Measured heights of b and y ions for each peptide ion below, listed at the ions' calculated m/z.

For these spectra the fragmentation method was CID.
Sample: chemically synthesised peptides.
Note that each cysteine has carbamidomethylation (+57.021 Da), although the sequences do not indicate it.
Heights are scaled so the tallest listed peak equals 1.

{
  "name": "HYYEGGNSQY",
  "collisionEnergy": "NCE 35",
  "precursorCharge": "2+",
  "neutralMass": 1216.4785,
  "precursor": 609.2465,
  "productMz": [182.081,301.130,310.140,354.143,397.172,411.164,454.680,464.193,511.215,518.710,568.236,593.235,625.258,650.257,707.278,754.300,821.321,908.353,917.364,1036.412],
  "i": [0.110,0.020,0.080,0.010,0.110,0.080,0.300,0.100,0.050,1.000,0.070,0.300,0.130,0.030,0.080,0.070,0.290,0.200,0.010,0.550],
  "assignment": ["y1","b2","y2","b6++","y3","b7++","b8++","b3","y4","b9++","y5","b4","y6","b5","b6","y7","b7","b8","y8","b9"]
}

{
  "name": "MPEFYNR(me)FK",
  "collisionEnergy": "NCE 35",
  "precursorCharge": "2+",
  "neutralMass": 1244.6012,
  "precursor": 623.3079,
  "productMz": [229.101,294.181,358.143,444.740,464.298,476.721,505.212,509.261,550.255,557.788,578.341,668.275,741.404,888.473,952.435,1017.515,1099.503,1114.568],
  "i": [0.040,0.030,0.140,0.040,0.030,0.070,0.050,0.240,0.090,1.000,0.190,0.020,0.250,0.300,0.060,0.170,0.100,0.110],
  "assignment": ["b2","y2","b3","y6++","y3","b7++","b4","y7++","b8++","y8++","y4","b5","y5","y6","b7","y7","b8","y8"]
}

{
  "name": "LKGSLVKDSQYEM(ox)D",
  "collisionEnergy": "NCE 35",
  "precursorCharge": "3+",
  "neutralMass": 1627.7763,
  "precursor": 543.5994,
  "productMz": [242.186,281.080,299.208,363.747,386.240,410.123,421.261,464.777,499.324,516.203,528.806,573.186,598.392,610.338,622.279,665.795,674.859,694.306,701.245,726.487,748.377,758.353,788.277,903.304],
  "i": [0.040,0.150,0.020,0.090,0.020,0.100,0.030,0.070,0.570,0.200,0.370,0.130,0.120,0.320,0.040,0.030,0.710,0.020,0.060,0.030,1.000,0.020,0.010,0.020],
  "assignment": ["b2","y2","b3","b7++","b4","y3","b8++","b9++","b5","y8++","b10++","y4","b6","b11++","y10++","y11++","b12++","y12++","y5","b7","b13++","y13++","y6","y7"]
}

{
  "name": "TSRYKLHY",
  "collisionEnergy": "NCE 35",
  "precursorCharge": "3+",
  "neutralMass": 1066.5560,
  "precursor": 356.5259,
  "productMz": [182.081,280.663,319.140,345.188,432.224,440.245,443.748,483.761],
  "i": [0.240,0.010,0.040,0.210,0.060,0.070,1.000,0.440],
  "assignment": ["y1","y4++","y2","b3","y3","y6++","b7++","y7++"]
}

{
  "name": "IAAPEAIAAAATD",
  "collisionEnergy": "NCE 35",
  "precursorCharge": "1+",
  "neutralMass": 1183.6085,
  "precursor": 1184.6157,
  "productMz": [482.261,553.298,666.382,703.362,737.419,808.456,832.405,879.493,929.457,950.531,1000.495,1051.578,1071.532],
  "i": [0.050,0.170,0.180,0.020,0.260,0.600,0.010,0.980,0.200,1.000,0.140,0.390,0.010],
  "assignment": ["b5","b6","b7","y8","b8","b9","y9","b10","y10","b11","y11","b12","y12"]
}

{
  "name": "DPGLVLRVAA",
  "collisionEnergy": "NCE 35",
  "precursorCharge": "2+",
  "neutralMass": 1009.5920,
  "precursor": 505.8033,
  "productMz": [161.092,213.087,260.160,270.108,314.711,376.227,383.193,399.763,416.262,425.761,448.290,461.279,482.261,529.346,595.345,628.414,741.498,751.446,798.520,850.515,921.552],
  "i": [0.040,0.060,0.040,0.190,0.010,0.160,0.480,0.030,0.190,0.450,0.120,0.970,0.440,0.560,0.150,1.000,0.060,0.180,0.080,0.320,0.030],
  "assignment": ["y2","b2","y3","b3","y6++","b7++","b4","y8++","y4","b8++","y9++","b9++","b5","y5","b6","y6","y7","b7","y8","b8","b9"]
}

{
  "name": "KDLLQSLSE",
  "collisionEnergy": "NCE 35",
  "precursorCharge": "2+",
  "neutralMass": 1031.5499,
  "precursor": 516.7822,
  "productMz": [148.060,235.092,244.129,348.177,357.213,399.740,435.209,443.256,470.297,563.267,598.356,676.351,685.388,789.435,798.472,885.504],
  "i": [0.040,0.720,0.030,0.060,0.110,0.040,0.720,0.150,0.400,0.370,0.970,0.120,0.130,0.030,1.000,0.530],
  "assignment": ["y1","y2","b2","y3","b3","b7++","y4","b8++","b4","y5","b5","y6","b6","y7","b7","b8"]
}

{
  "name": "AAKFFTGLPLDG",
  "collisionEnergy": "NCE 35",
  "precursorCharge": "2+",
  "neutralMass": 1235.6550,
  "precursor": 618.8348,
  "productMz": [191.066,401.203,418.245,467.263,514.287,523.805,547.798,565.313,571.309,581.319,583.316,666.361,672.356,723.382,819.425,836.466,966.493,1046.603,1094.588],
  "i": [0.010,0.820,0.020,0.020,0.060,0.050,0.040,0.130,0.100,0.260,0.010,0.160,0.120,0.030,0.030,1.000,0.080,0.080,0.020],
  "assignment": ["y2","y4","b4","b9++","y5","b10++","y10++","b5","y6","b11++","y11++","b6","y7","b7","y8","b8","y9","b10","y10"]
}

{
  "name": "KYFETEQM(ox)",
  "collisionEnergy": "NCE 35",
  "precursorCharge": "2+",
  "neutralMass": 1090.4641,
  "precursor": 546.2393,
  "productMz": [166.053,284.642,292.166,294.112,423.154,439.234,463.716,524.202,568.277,653.245,669.324,798.367,800.313,926.425,963.376],
  "i": [0.356,0.017,0.153,0.356,0.169,0.390,0.085,1.000,0.746,0.288,0.424,0.559,0.237,0.695,0.017],
  "assignment": ["y1","b4++","b2","y2","y3","b3","b7++","y4","b4","y5","b5","b6","y6","b7","y7"]
}

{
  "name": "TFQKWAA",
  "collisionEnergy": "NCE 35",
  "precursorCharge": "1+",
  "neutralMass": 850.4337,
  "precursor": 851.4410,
  "productMz": [377.182,475.266,505.277,603.325,691.356,750.393,762.393],
  "i": [0.090,0.090,0.280,0.070,0.950,0.020,1.000],
  "assignment": ["b3","y4","b4","y5","b5","y6","b6"]
}

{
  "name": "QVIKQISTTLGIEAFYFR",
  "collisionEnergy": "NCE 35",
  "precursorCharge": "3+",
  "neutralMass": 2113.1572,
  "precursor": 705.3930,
  "productMz": [228.134,243.129,322.187,341.218,399.248,416.703,449.771,469.313,473.245,485.251,500.295,501.756,556.837,558.298,585.348,597.372,608.822,632.319,641.890,659.346,710.456,741.930,759.404,797.488,815.464,823.433,832.399,887.480,896.996,898.536,944.022,945.483,970.530,993.557,999.583,1002.504,1112.667,1115.588,1169.689,1216.636,1282.773],
  "i": [0.040,0.050,0.310,0.080,0.020,0.030,0.020,0.050,0.160,0.810,0.160,0.030,0.190,0.190,0.750,0.030,0.060,1.000,0.750,0.070,0.040,0.870,0.090,0.140,0.770,0.040,0.830,0.020,0.550,0.170,0.080,0.300,0.210,0.020,0.080,0.880,0.050,0.070,0.070,0.010,0.020],
  "assignment": ["b2","y3++","y2","b3","b7++","y6++","b8++","b4","y7++","y3","b9++","y8++","b10++","y9++","b11++","b5","y10++","y4","b12++","y11++","b6","b14++","y13++","b7","b15++","y14++","y6","y15++","b16++","b8","y16++","y7","b17++","y17++","b9","y8","b10","y9","b11","y10","b12"]
}

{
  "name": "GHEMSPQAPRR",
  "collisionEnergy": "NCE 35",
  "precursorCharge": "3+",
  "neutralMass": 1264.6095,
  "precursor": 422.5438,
  "productMz": [175.119,195.088,324.130,362.714,406.230,471.751,536.272,542.203],
  "i": [0.010,0.170,0.070,0.030,0.080,0.230,1.000,0.010],
  "assignment": ["y1","b2","b3","y6++","y7++","y8++","y9++","b5"]
}

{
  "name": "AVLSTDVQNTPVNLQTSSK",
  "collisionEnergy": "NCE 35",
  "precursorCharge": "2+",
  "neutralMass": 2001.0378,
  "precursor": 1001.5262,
  "productMz": [321.177,422.225,537.793,550.283,587.304,658.844,663.367,686.372,777.410,814.430,816.415,859.931,876.479,916.473,928.473,973.531,1029.521,1074.579,1188.622,1225.642,1316.680,1339.685,1415.749,1452.769,1530.776,1580.828,1631.823,1681.875,1718.856,1768.908],
  "i": [0.030,0.090,0.010,0.110,0.060,0.020,0.090,0.110,0.260,0.110,0.030,0.070,0.020,0.080,0.120,1.000,0.320,0.300,0.310,0.080,0.300,0.030,0.090,0.090,0.060,0.050,0.020,0.030,0.010,0.010],
  "assignment": ["y3","y4","y10++","y5","b6","y12++","y6","b7","y7","b8","y15++","y16++","y8","y17++","b9","y9","b10","y10","y11","b12","y12","b13","y13","b14","y14","b15","y15","b16","y16","b17"]
}